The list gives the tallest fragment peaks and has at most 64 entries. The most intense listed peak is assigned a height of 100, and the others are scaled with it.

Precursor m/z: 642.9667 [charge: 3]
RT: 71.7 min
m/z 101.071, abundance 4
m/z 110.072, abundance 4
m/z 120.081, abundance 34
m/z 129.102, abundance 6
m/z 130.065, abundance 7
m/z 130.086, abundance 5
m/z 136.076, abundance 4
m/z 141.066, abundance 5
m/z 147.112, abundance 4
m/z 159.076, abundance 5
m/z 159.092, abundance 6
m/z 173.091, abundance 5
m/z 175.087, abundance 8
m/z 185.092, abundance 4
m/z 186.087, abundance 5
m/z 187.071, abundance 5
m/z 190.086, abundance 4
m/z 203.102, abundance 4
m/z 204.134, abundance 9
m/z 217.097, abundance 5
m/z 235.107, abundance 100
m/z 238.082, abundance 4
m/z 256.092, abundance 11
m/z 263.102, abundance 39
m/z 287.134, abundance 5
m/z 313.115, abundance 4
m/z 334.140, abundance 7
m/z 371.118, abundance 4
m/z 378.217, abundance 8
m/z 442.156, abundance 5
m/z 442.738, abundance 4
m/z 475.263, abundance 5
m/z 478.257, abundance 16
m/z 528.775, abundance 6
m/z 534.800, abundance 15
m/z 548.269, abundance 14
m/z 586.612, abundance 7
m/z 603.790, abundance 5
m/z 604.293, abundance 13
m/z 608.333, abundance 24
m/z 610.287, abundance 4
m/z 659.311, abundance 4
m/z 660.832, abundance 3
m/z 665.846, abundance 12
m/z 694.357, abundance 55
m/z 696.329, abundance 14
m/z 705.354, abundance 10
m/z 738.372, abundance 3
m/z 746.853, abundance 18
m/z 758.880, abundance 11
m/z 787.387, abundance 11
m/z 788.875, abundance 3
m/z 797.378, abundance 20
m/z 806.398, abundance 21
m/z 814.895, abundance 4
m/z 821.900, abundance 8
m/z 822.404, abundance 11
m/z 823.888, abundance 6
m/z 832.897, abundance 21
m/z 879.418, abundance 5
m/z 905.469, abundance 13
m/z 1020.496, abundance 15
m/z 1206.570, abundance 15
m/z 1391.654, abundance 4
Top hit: DFATTGQWDVTTERDGK - near certain
Mods: none
Cleavages seen: 12 of 16
Species: Homo sapiens
Residues whose order the peaks leave open: D1-F2, G6-Q7, T12-E13, R14-D15
Labelled peaks: 147.112 [y1]; 204.134 [y2]; 475.263 [y4]; 705.354 [y6]; 806.398 [y7]; 905.469 [y8]; 1020.496 [y9]; 1206.570 [y10]; 603.790 [y10++]; 1391.654 [y12]; 696.329 [y12++]; 746.853 [y13++]; 797.378 [y14++]; 832.897 [y15++]; 263.102 [b2]; 334.140 [b3]; 129.102 [y1-H2O]; 130.086 [y1-NH3]; 659.311 [y11-NH3++]; 823.888 [y15-H2O++]; 235.107 [a2]; 141.066 [int TG-H2O]; 159.076 [int TG]; 173.091 [int AT]; 185.092 [int TT-H2O]; 186.087 [int GQ]; 203.102 [int TT]; 287.134 [int TGQ]; 101.071 [immonium Q]; 120.081 [immonium F]; 159.092 [immonium W]

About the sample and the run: Taxonomy: Homo sapiens. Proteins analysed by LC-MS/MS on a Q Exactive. The experiment used HCD for fragmentation.